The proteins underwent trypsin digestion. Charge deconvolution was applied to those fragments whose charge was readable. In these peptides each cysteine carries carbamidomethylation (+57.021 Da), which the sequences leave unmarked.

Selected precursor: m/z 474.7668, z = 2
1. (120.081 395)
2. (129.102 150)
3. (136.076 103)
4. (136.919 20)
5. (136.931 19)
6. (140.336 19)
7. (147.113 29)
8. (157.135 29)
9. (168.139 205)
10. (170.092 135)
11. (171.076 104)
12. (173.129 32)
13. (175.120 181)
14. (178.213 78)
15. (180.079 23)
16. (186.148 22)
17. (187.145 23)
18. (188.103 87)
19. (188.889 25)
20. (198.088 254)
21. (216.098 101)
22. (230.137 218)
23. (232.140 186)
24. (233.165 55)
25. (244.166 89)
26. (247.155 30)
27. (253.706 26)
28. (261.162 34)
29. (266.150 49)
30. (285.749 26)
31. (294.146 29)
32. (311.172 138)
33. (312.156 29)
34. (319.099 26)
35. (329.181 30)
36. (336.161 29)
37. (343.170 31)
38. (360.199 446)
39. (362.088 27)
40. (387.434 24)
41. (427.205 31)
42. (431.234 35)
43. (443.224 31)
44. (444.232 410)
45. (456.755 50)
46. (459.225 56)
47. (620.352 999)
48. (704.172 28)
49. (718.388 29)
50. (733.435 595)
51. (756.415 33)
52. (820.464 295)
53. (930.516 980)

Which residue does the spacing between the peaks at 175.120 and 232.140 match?
Observed 57.020, residue mass 57.021, matched to glycine (G).

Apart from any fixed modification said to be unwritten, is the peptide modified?
No modifications to list.

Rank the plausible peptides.
QSLFLQGR
Confidence: firm
Alternatives: none in contention

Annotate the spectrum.
120.081	imm F
175.120	y1
188.103	a2
198.088	b2-H2O
216.098	b2
232.140	y2
233.165	internal LF-CO
261.162	internal LF
311.172	b3-H2O
312.156	b3-NH3
329.181	b3
343.170	y3-NH3
360.199	y3
459.225	b4-NH3
620.352	y5
733.435	y6
756.415	b7-H2O
820.464	y7

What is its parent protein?
Ribosome production factor 2 homolog (LOC113498256, A0A7E5W055, Trichoplusia ni), residues 32 to 39.

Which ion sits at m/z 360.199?
m/z: 360.199 | Ion: y3 | Description: the last 3 residues (QGR), charge 1+

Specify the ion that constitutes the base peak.
m/z 620.352 represents y5, namely the last 5 residues (FLQGR), charge 1+.

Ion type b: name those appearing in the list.
b2 and b3.